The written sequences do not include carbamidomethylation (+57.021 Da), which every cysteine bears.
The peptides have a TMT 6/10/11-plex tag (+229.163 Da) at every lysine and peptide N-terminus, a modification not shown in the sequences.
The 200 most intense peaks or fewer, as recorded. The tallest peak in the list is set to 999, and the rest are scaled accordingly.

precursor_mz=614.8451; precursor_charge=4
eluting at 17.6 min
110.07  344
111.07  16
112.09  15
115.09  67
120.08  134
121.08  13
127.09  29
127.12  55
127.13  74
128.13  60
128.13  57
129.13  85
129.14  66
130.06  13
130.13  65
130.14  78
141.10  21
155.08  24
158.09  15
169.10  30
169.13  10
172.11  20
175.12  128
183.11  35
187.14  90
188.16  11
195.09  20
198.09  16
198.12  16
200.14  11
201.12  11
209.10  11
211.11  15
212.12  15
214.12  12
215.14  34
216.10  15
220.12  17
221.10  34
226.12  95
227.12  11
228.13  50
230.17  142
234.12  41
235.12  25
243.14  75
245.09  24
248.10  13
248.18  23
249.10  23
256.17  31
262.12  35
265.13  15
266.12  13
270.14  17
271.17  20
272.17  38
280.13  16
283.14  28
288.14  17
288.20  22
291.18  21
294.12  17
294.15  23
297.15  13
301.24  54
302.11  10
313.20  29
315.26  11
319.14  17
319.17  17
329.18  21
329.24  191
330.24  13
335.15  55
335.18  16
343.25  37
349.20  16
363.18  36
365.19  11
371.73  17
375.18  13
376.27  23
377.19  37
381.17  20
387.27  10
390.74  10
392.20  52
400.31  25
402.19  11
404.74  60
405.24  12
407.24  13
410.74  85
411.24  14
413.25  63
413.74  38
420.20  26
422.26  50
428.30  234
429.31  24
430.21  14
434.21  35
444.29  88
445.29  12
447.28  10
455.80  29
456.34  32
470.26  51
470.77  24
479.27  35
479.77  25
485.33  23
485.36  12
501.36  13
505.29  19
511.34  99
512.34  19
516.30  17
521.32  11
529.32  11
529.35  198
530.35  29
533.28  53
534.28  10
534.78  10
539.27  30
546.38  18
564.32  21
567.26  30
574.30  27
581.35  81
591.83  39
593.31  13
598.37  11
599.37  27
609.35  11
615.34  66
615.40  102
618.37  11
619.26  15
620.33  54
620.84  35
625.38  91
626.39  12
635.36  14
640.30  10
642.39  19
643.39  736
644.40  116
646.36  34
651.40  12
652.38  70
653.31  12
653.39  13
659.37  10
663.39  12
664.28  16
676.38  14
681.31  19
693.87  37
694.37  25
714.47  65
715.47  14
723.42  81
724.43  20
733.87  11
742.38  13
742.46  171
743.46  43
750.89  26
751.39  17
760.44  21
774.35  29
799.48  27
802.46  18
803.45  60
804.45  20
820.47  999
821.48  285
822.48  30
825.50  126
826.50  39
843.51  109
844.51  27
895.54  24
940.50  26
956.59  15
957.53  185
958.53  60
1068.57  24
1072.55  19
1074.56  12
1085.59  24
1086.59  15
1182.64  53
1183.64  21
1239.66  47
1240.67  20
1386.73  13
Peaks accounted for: 175.12: y_1; 288.20: y_2; 387.27: y_3; 444.29: y_4; 581.35: y_5; 291.18: y_5^2; 652.38: y_6; 723.42: y_7; 820.47: y_8; 410.74: y_8^2; 957.53: y_9; 479.27: y_9^2; 1085.59: y_10; 1182.64: y_11; 591.83: y_11^2; 1239.66: y_12; 620.33: y_12^2; 1386.73: y_13; 693.87: y_13^2; 750.89: y_14^2; 329.24: b_1; 428.30: b_2; 529.35: b_3; 643.39: b_4; 742.46: b_5; 843.51: b_6; 956.59: b_7; 158.09: y_1-NH3; 271.17: y_2-NH3; 564.32: y_5-NH3; 635.36: y_6-NH3; 803.45: y_8-NH3; 940.50: y_9-NH3; 1068.57: y_10-NH3; 742.38: y_14-NH3^2; 511.34: b_3-H2O; 625.38: b_4-H2O; 825.50: b_6-H2O; 301.24: a_1; 400.31: a_2; 501.36: a_3; 615.40: a_4; 714.47: a_5; 127.09: GP-CO internal; 141.10: PA-CO internal; 155.08: GP internal; 169.10: PA internal; 183.11: VT-H2O internal; 187.14: TL-CO internal; 195.09: HG internal; 198.09: TN-H2O internal; 198.12: PQ-CO internal; 200.14: LN-CO internal; 201.12: VT internal; 209.10: AH internal; 214.12: NV internal; 215.14: TL internal; 216.10: TN internal; 226.12: PQ internal; 228.13: LN internal; 234.12: NF-CO internal; 235.12: HP internal; 262.12: NF internal; 266.12: QH internal; 283.14: GPQ internal; 294.15: HGV internal; 319.14: NFG internal; 329.18: TLN internal; 363.18: PQH internal; 365.19: AHGV internal; 377.19: HPAA internal; 407.24: HGVL internal; 420.20: GPQH internal; 430.21: FGPQ internal; 434.21: QHPA internal; 533.28: PAAHGV internal; 110.07: imm. H; 112.09: imm. R-NH3; 120.08: imm. F; 230.17: tag ion; 127.12: reporter ion; 127.13: reporter ion; 128.13: reporter ion; 128.13: reporter ion; 129.13: reporter ion; 129.14: reporter ion; 130.13: reporter ion; 130.14: reporter ion; 111.07: imm. H iso1; 121.08: imm. F iso1; 227.12: PQ internal iso1; 330.24: b_1 iso1; 411.24: y_8^2 iso1; 429.31: b_2 iso1; 445.29: y_4 iso1; 479.77: y_9^2 iso1; 512.34: b_3-H2O iso1; 530.35: b_3 iso1; 534.28: PAAHGV internal iso1; 620.84: y_12^2 iso1; 626.39: b_4-H2O iso1; 644.40: b_4 iso1; 653.39: y_6 iso1; 694.37: y_13^2 iso1; 715.47: a_5 iso1; 724.43: y_7 iso1; 743.46: b_5 iso1; 751.39: y_14^2 iso1; 804.45: y_8-NH3 iso1; 821.48: y_8 iso1; 822.48: y_8 iso2; 826.50: b_6-H2O iso1; 844.51: b_6 iso1; 958.53: y_9 iso1; 1086.59: y_10 iso1; 1183.64: y_11 iso1; 1240.67: y_12 iso1
ID: VVTNVTLNFGPQHPAAHGVLR
Estimated confidence: 99%
Intensity explained: 80%
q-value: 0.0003
Precursor neutral mass: 2455.351 Da

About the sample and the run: Proteolysis: trypsin. Fragmentation used: HCD.